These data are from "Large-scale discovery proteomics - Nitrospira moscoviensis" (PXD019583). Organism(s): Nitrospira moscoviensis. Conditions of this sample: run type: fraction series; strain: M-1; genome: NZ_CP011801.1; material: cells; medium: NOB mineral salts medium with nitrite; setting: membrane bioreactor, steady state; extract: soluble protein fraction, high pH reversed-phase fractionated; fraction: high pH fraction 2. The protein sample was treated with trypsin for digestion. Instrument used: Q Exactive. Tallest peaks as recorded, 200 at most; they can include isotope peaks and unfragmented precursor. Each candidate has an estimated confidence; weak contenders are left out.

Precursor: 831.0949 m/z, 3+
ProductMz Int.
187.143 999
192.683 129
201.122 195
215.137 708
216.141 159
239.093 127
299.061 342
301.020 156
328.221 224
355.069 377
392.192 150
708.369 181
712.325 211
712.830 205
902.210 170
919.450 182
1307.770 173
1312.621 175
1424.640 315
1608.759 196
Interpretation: TLIVEQSLALGGGFWHGGYLMNK, possible, 60%
Fragment assignments: 392.192 y3 | 712.325 y13++ | 215.137 b2 | 328.221 b3 | 187.143 a2 | 201.122 int(SL) | 216.141 b2 isotope | 712.830 y13++ isotope